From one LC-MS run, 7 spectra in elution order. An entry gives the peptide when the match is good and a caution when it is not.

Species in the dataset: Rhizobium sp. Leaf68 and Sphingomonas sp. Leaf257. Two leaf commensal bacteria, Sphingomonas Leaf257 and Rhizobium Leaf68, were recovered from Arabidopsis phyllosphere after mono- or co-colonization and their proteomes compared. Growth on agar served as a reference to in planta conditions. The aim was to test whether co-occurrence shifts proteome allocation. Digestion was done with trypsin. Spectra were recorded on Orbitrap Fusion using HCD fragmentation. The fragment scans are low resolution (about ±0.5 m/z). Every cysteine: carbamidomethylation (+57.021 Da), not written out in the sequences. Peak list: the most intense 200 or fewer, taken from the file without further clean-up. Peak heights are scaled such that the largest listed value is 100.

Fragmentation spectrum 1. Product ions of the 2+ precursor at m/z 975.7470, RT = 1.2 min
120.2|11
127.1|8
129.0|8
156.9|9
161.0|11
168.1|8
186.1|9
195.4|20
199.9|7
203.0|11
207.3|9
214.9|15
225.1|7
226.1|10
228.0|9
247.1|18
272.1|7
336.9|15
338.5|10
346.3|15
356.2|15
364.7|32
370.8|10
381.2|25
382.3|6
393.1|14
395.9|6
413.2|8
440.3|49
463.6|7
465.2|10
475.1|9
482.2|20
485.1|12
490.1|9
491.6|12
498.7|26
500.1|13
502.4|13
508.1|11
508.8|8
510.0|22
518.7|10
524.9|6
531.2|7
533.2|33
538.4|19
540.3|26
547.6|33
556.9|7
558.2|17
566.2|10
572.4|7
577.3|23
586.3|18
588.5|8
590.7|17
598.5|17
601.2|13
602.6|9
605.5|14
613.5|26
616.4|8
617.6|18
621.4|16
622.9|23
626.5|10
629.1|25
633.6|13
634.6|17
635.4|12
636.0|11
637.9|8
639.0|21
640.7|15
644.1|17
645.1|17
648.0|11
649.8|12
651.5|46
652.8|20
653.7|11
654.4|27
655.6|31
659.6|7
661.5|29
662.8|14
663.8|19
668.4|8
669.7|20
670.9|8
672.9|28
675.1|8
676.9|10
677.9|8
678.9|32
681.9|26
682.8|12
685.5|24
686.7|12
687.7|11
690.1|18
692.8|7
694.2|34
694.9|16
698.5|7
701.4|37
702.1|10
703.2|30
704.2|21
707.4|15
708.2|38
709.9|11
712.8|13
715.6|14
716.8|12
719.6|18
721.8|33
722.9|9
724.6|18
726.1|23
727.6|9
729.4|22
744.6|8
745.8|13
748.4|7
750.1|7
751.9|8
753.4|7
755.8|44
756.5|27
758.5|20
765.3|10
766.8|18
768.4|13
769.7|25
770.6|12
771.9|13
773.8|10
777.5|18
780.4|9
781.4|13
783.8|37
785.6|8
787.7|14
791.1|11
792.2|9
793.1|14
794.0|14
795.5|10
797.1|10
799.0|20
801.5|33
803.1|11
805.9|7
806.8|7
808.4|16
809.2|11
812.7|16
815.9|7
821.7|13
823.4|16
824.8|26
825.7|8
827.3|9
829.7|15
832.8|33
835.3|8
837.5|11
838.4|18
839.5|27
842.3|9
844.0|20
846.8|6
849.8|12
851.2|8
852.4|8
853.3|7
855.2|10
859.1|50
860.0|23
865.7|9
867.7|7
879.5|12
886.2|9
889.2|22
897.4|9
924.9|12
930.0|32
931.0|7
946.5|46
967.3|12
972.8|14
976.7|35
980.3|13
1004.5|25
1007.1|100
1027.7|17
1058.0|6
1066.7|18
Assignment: no confident match

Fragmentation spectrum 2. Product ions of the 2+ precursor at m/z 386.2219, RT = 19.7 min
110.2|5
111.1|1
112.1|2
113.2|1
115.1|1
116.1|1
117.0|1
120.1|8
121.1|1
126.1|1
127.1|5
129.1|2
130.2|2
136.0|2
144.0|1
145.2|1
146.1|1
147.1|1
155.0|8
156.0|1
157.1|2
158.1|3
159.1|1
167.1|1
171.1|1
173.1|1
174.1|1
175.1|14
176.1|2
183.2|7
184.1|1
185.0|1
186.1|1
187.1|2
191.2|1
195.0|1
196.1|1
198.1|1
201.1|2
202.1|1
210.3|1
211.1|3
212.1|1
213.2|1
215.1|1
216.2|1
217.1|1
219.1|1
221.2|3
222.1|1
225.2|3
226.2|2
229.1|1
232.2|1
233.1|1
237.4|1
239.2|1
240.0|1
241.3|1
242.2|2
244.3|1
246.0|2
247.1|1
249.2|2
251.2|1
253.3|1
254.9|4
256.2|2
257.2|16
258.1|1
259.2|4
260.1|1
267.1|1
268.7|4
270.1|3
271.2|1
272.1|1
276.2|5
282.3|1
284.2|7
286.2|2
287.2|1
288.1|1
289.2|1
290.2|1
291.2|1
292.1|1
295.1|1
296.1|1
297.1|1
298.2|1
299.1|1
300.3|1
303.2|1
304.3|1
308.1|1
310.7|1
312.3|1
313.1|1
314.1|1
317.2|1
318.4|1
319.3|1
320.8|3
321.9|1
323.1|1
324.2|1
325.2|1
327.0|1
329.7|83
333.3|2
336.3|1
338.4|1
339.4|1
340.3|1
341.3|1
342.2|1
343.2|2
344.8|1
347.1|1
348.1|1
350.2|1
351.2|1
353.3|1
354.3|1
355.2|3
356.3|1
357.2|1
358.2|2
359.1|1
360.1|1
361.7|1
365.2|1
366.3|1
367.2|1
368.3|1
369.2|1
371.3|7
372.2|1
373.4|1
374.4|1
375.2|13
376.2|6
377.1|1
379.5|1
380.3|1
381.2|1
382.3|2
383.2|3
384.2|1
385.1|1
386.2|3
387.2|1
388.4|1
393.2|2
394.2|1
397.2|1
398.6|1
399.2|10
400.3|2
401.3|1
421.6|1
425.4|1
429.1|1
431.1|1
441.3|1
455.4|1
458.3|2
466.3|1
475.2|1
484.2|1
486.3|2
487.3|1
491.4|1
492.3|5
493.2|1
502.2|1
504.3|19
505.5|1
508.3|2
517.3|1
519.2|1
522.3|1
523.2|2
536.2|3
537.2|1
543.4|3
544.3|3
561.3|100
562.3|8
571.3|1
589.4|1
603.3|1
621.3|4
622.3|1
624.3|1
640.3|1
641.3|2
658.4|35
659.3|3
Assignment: IPGEVTR
P(correct): 95%
Fragment annotation: y1-H2O 157.1, y1-NH3 158.1, y1 175.1, a2 183.2, b2 211.1, y2-NH3 259.2, y2 276.2, y6++ 329.7, y3-NH3 358.2, y3-NH3 iso1 359.1, y3 375.2, y4 504.3, y4 iso1 505.5, y5-H2O 543.4, y5 561.3, y5 iso1 562.3, y6 658.4, y6 iso1 659.3

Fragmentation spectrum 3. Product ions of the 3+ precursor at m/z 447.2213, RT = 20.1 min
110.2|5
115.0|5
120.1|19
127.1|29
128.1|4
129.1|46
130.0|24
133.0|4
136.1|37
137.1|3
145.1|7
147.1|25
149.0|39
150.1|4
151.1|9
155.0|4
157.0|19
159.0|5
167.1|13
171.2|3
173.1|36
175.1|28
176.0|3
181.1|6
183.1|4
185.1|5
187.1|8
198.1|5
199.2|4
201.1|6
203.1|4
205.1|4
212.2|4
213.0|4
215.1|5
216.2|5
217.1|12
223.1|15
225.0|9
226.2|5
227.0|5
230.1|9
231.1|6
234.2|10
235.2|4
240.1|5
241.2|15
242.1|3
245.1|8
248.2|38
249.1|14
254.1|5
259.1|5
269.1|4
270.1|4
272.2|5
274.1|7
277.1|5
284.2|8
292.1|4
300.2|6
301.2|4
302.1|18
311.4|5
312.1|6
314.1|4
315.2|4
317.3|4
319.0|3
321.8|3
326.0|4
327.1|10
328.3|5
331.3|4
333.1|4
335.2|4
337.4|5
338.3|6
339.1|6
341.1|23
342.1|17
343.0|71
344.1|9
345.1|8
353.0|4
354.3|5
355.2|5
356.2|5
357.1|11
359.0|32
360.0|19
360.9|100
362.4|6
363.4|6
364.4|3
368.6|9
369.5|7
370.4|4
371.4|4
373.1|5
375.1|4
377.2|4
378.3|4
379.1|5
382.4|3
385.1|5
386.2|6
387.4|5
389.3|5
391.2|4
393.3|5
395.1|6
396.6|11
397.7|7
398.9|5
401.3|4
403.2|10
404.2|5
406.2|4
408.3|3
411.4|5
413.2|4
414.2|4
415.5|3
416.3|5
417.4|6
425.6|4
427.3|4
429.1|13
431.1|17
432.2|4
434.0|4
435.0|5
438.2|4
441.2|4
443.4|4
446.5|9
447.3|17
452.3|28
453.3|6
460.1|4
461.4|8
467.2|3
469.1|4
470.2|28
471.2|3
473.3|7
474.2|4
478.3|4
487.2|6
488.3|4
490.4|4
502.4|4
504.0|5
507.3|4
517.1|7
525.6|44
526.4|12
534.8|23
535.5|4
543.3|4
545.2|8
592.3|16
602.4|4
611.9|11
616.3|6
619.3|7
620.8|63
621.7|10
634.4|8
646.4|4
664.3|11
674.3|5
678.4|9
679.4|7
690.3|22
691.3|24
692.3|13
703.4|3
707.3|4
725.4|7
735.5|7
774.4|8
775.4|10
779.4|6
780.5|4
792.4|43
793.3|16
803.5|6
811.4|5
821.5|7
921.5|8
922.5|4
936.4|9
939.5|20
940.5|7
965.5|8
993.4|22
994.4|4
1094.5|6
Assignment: VGDEFGTRTETK
P(correct): 99%
Fragment annotation: imm(F) 120.1, a2 or y1-H2O 129.1, y1 147.1, b2 157.0, y2-H2O 230.1, y2 248.2, b3 272.2, y9+++ 357.1, y6++ 368.6, y3 377.2, y7++ 396.6, y8++ 470.2, y4 478.3, y9++ 534.8, y10++ 592.3, y11++ 620.8, y5 634.4, y7 792.4, y7 iso1 793.3, y8 939.5, y8 iso1 940.5

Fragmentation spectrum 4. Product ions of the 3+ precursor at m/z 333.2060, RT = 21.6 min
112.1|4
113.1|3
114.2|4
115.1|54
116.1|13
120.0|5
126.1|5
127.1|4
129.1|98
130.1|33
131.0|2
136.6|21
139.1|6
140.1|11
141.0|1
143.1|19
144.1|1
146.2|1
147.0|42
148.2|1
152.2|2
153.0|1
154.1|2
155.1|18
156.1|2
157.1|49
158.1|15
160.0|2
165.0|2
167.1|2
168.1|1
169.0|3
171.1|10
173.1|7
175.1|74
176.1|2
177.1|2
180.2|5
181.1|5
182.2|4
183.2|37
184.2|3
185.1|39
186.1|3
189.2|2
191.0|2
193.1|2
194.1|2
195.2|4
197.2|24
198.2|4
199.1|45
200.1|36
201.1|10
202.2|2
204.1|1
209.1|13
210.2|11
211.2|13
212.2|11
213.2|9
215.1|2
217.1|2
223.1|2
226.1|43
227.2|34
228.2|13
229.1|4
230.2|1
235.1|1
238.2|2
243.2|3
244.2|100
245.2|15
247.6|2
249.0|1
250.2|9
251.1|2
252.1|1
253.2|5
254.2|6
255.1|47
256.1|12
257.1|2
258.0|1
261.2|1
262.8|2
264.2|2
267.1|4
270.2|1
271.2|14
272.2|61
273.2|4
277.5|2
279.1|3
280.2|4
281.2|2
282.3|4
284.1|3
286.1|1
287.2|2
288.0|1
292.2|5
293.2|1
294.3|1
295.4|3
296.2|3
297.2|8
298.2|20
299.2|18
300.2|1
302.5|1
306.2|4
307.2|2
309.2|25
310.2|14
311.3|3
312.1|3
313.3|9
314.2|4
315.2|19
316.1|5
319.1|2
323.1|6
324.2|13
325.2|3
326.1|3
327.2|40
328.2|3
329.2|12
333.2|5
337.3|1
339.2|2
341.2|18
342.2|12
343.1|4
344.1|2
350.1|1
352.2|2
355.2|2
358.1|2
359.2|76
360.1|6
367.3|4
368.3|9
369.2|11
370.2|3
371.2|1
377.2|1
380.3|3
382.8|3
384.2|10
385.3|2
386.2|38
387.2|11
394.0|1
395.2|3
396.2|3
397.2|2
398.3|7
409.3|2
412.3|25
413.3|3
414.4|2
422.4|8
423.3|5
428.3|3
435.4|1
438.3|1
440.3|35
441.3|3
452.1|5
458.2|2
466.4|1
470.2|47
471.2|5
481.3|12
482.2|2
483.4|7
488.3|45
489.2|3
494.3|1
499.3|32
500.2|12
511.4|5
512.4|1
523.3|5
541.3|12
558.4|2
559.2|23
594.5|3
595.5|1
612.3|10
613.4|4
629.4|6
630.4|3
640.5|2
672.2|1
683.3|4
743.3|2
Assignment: AAILAAKDPK
P(correct): 95%
Fragment annotation: a2 115.1, y1-H2O 129.1, b2 143.1, y1 147.0, y2-H2O 226.1, y2 244.2, y6++ 315.2, precursor-H2O+++ 327.2, y3-H2O or a4 341.2, y3 359.2, y3 iso1 360.1, b4 369.2, b4 iso1 370.2, b5 440.3, b5 iso1 441.3, b6 511.4, b6 iso1 512.4, y5 558.4, y6 629.4, y6 iso1 630.4

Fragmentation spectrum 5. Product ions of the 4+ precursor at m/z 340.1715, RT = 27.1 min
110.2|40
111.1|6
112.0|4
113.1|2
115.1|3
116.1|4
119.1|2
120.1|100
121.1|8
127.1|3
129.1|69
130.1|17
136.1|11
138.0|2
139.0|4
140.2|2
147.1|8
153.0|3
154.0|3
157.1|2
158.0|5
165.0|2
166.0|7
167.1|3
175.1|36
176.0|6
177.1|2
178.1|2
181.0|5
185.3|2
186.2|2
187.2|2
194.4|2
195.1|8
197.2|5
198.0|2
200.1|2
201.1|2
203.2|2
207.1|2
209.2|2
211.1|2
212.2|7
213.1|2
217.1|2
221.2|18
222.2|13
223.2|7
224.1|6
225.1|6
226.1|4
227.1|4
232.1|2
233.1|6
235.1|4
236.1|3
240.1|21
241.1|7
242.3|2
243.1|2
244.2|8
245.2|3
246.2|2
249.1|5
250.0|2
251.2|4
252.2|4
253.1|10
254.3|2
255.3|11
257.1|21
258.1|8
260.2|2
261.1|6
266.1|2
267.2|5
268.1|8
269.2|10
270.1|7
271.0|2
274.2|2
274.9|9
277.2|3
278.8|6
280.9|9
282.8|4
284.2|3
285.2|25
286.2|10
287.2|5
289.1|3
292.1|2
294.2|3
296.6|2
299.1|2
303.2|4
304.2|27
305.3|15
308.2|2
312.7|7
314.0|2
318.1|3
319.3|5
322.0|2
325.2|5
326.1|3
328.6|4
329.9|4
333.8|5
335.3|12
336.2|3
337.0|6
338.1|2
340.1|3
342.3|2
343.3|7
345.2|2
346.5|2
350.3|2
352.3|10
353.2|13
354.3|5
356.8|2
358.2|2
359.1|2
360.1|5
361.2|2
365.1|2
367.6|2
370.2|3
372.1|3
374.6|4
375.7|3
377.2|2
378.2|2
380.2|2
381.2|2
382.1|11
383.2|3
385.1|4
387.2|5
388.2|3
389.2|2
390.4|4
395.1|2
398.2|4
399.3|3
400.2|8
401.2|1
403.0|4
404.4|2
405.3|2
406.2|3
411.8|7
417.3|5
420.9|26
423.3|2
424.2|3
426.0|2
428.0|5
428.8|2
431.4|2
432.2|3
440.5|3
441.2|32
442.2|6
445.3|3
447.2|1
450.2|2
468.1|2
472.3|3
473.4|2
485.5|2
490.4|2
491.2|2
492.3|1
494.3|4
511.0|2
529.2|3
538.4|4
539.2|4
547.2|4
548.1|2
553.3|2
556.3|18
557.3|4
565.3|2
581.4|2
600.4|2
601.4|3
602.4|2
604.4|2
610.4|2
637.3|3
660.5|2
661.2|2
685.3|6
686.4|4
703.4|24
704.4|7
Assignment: EKIFHFDHER
P(correct): 98%
Fragment annotation: imm(H) 110.2, imm(F) 120.1, y1 175.1, y3++ 221.2, b2-H2O 240.1, y6+++ 280.9, y2 304.2, y5++ 352.3, b3-H2O 353.2, y6++ 420.9, y3 441.2, y3 iso1 442.2, y4 556.3, y4 iso1 557.3, y5 703.4, y5 iso1 704.4

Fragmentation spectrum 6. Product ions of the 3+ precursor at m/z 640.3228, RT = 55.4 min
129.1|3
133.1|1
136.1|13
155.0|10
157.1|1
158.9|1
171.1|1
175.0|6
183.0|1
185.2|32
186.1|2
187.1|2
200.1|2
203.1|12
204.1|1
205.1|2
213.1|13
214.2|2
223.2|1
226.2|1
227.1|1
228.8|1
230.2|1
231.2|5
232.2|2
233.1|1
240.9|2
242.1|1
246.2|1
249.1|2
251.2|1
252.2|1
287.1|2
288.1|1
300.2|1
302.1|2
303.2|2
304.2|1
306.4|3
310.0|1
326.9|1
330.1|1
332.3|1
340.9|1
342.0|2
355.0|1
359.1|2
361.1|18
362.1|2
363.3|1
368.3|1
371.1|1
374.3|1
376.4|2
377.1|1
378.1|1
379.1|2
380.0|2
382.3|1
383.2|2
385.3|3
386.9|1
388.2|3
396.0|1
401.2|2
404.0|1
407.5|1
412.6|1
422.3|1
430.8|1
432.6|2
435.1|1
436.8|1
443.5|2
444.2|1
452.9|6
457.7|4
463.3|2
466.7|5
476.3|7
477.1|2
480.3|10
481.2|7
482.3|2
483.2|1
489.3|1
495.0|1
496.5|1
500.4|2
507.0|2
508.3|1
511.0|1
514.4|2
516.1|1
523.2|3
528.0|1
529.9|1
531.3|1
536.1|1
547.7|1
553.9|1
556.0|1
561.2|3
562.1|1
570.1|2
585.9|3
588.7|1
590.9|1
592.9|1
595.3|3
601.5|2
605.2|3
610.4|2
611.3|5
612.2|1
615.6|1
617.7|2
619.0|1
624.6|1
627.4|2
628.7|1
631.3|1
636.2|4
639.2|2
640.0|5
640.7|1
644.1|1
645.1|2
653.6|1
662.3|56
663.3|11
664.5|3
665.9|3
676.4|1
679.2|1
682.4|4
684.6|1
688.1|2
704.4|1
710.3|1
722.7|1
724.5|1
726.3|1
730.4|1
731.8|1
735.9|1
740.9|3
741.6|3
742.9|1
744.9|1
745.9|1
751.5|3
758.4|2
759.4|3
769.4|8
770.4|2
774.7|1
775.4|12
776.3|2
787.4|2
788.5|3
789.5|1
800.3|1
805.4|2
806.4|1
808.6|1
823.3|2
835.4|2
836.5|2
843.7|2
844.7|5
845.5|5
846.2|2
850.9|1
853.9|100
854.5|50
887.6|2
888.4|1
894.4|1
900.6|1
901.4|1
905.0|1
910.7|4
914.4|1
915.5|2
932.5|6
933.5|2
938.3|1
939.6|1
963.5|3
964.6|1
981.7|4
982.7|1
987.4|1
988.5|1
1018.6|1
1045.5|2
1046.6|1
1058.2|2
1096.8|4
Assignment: VLPERLDASYIGEDGER
P(correct): 98%
Fragment annotation: imm(Y) 136.1, y1 175.0, a2 185.2, b2 213.1, y3 361.1, y3 iso1 362.1, y7++ 388.2, y4 476.3, y4 iso1 477.1, b5 595.3, y5 605.2, y6 662.3, y6 iso1 663.3, y13++ 740.9, y7 775.4, y7 iso1 776.3, y15++ 853.9, y16++ 910.7, b9-H2O 963.5, b9-H2O iso1 964.6, b9 981.7, b9 iso1 982.7

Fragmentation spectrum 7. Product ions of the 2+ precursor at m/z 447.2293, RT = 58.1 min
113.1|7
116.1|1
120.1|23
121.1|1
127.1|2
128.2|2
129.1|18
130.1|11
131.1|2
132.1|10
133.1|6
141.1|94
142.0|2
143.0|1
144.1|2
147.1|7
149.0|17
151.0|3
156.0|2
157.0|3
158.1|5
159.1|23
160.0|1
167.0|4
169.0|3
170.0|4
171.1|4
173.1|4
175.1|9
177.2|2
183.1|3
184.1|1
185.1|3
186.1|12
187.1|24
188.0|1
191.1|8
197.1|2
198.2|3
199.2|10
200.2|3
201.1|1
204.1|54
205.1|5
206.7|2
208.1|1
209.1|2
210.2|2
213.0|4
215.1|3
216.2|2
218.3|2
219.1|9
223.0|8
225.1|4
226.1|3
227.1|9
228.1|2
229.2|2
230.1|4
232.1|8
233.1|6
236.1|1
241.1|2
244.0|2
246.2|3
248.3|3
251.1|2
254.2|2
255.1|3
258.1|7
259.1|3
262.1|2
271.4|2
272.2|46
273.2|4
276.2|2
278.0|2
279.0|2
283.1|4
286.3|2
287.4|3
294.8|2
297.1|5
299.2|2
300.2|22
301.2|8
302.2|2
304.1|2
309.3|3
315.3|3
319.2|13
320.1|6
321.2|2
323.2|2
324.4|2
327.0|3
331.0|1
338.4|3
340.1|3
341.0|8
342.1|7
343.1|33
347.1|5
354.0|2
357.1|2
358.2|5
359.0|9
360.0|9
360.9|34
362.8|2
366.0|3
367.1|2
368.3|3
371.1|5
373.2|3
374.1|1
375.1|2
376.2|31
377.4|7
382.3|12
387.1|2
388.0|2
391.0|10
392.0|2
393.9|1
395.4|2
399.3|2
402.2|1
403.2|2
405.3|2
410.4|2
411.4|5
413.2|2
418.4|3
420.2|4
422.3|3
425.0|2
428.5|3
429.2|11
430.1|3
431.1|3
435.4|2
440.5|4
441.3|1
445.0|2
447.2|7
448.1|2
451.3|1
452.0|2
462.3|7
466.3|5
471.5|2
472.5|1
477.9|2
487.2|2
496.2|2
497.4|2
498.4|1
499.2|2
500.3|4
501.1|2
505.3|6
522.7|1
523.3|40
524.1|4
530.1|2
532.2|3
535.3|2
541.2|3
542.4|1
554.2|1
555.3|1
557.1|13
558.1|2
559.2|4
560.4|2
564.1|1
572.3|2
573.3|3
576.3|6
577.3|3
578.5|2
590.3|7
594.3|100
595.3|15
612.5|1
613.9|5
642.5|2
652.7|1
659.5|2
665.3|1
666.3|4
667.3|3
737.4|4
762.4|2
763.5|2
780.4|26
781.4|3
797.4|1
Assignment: IWAFGDGK
P(correct): 99%
Fragment annotation: imm(F) 120.1, y1-H2O 129.1, y1 147.1, imm(W) 159.1, y2-H2O 186.1, y2-NH3 187.1, y2 204.1, a2 272.2, b2 300.2, y3 319.2, y4-H2O 358.2, y4 376.2, b4-H2O 500.3, y5 523.3, y5 iso1 524.1, y6-H2O 576.3, y6 594.3, y6 iso1 595.3, y7 780.4, y7 iso1 781.4